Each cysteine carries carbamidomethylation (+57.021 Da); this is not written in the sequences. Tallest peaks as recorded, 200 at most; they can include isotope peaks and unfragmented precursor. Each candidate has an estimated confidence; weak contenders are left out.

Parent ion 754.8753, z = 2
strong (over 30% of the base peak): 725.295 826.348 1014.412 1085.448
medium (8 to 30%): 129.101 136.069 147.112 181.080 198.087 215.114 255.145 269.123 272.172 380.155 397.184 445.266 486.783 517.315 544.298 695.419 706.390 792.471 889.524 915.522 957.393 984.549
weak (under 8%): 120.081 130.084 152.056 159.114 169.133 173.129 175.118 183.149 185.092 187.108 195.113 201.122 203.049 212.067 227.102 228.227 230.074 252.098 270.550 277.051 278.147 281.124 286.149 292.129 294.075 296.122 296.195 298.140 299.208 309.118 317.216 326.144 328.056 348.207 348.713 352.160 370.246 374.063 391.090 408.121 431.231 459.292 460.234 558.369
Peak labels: y1 = 147.112, y3 = 317.216, y5 = 459.292, y7 = 695.419, y8 = 792.471, y9 = 889.524, y9++ = 445.266, y1-H2O = 129.101, y1-NH3 = 130.084, y3-H2O = 299.208, y4-H2O = 370.246, y10-H3PO4++ = 486.783, y11-H3PO4++ = 544.298, a3 = 296.195
Best candidate: (-17.03)-QIVDT(+79.97)PPHVAAGLK (very strong)
Modified residues: cyclisation to pyroglutamate on the N-terminus and phosphorylation on T5
Formula: C65H106N17O22P
Monoisotopic mass: 1507.7436 Da
Bond coverage: 6 of 13
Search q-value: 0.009
Source protein: Splicing factor 45 (RBM17, Q96I25)
Organism: Homo sapiens
Order not fixed by the main ion series: Q1-T5, H8-V9, G12-L13

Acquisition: organism=Homo sapiens. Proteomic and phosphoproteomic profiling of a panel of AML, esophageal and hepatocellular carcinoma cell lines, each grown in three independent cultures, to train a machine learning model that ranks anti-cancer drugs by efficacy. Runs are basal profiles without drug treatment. Conditions of this sample: material: cancer cell line. enzyme=trypsin. What were the spectra measured on? Q Exactive Plus.